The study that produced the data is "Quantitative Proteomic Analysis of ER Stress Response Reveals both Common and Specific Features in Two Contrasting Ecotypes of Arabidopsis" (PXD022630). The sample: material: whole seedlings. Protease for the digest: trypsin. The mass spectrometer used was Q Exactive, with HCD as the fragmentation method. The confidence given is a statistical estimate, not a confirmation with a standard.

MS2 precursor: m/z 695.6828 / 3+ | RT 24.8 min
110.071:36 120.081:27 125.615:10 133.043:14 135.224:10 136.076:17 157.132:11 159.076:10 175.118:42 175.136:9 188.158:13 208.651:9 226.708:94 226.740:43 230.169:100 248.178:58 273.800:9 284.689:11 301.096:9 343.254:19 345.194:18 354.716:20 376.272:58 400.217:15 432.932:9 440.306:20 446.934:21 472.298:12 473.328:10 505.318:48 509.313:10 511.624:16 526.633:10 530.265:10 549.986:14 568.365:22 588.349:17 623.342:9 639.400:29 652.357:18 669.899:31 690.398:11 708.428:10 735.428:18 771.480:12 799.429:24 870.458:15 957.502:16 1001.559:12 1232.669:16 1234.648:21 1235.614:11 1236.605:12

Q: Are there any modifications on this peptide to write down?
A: Yes, it is modified: a TMT 6/10/11-plex tag on the N-terminus, carbamidomethylation on C5, oxidation on M12 and a TMT 6/10/11-plex tag on K14.

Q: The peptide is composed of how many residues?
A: Number of residues: 14.

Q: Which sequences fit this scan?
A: (tmt)-PLQAC(cam)ASAEEFM(ox)EK(tmt)
ID confidence: firm, 99%
Competing matches: none found

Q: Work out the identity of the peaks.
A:
230.169  intact tag
376.272  y1
505.318  y2
639.400  b4
120.081  Imm-F
799.429  b5
568.365  b3
440.306  b2
735.428  y4-CH4SO
652.357  y3
588.349  y3-CH4SO
957.502  b7
400.217  y4++
870.458  b6
133.043  Imm-C(cam)

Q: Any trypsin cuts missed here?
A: Zero.

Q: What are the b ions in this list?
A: b2, b3, b4, b5, b6 and b7.

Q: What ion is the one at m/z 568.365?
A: m/z 568.365: b3, the first 3 residues (PLQ), charge 1+.

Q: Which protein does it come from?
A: Bifunctional aspartokinase/homoserine dehydrogenase 1, chloroplastic (AKHSDH1, Q9SA18), residues 797 to 810; it is shared, with other genes numbering 4.